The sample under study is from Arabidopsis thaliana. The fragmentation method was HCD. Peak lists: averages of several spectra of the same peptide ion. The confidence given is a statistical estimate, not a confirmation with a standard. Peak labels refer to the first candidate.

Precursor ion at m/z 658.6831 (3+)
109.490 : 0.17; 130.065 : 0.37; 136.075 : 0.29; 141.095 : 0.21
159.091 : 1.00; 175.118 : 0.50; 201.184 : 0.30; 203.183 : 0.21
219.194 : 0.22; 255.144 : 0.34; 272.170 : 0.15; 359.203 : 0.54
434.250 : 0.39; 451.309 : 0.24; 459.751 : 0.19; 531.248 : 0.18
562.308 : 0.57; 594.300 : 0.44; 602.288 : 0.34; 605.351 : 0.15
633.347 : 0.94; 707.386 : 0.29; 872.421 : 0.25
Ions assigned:
ion	m/z
y1 +R	175.118
y2 +P	272.170
y3 +S	359.203
y5 +GD	531.248
y6 +A	602.288
y9 +GNV	872.421
b1 +[iTRAQ8plex]-E	434.250
b2 +Q	562.308
b3 +A	633.347
y2-NH3	255.144
a3	605.351
immonium W	159.091
Sequences that fit:
* [iTRAQ8plex]-EQAVWALGNVAGDSPR, 0.99
Molecular formula: C79[13C]7H136N25[15N]O27
Monoisotopic mass: 1973.0273 Da
Matched intensity: 64%
Backbone bonds with an ion: 9 of 15
Residues the ladder does not order: V4-L7, G8-V10, G12-D13